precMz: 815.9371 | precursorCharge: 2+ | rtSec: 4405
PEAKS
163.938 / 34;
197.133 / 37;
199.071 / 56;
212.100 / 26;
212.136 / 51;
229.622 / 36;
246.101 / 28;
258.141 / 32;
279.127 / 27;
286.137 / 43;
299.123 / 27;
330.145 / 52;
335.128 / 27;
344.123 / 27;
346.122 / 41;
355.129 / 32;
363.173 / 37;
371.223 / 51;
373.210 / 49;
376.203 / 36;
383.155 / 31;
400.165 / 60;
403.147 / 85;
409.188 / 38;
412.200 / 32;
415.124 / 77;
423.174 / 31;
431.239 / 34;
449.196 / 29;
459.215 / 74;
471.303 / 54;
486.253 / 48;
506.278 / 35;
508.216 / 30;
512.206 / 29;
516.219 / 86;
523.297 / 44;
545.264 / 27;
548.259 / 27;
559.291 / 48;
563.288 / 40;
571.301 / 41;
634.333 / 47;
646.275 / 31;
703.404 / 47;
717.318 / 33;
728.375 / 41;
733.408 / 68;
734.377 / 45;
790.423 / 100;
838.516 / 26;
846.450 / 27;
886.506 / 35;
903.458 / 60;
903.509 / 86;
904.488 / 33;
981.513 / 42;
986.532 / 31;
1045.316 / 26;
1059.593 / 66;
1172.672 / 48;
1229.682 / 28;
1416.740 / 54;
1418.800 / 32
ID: ITDELGVLGVAGPYAR [99%]
Mods: none | Formula: C73H119N19O23 | Share of listed intensity explained: 24% | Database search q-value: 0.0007 | Termini: one end was not made by the enzyme
Ion assignments: y4 = 506.278 | y5 +G = 563.288 | y6 +A = 634.333 | y7 +V = 733.408 | y8 +G = 790.423 | y9 +L = 903.509 | y11 +GV = 1059.593 | y12 +L = 1172.672 | y14 +DE = 1416.740 | b4 = 459.215 | b7 +LGV = 728.375

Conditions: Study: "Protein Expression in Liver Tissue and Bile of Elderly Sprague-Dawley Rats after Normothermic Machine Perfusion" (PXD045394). This sample is of Rattus norvegicus origin. Enzyme: trypsin. MS/MS acquired on impact II.